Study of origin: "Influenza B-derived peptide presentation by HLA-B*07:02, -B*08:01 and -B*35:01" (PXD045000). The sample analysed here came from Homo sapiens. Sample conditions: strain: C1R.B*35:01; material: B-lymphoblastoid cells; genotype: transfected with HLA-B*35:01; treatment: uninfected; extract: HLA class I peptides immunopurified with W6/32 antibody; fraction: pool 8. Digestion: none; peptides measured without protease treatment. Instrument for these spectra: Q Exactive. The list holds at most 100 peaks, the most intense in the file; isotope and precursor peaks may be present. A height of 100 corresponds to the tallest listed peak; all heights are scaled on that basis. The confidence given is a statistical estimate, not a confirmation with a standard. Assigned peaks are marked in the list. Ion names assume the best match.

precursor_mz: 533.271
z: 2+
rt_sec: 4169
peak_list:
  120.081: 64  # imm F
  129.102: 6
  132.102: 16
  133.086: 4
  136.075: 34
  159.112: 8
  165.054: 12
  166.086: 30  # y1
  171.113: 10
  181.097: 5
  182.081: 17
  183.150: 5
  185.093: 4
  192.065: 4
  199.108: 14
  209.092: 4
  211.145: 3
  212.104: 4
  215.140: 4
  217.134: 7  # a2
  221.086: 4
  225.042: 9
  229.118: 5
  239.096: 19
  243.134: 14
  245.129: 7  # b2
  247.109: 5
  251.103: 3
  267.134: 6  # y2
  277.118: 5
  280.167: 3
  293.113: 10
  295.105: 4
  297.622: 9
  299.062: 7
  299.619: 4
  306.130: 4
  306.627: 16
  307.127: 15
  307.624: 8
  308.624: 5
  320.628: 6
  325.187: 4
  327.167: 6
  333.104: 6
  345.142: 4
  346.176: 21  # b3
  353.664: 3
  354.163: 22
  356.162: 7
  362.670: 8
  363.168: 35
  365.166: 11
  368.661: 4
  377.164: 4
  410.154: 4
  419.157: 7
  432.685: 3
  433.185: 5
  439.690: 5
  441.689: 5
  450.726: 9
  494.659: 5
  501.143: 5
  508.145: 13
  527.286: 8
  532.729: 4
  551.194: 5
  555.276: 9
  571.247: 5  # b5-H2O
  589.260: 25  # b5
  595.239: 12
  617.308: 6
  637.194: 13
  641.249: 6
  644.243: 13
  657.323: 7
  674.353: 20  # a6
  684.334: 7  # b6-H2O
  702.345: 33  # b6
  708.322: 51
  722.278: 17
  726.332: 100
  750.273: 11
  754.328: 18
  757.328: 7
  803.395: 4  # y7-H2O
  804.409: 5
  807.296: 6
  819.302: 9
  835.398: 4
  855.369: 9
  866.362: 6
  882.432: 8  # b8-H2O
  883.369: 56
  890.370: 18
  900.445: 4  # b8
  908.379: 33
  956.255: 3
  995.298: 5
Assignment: FPTQDLPTF, confident
Formula: C51H72N10O15
Cleavages seen: 6 of 8
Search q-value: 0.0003
From protein: Pantothenate kinase 3 (PANK3, Q9H999)
Taxon: Homo sapiens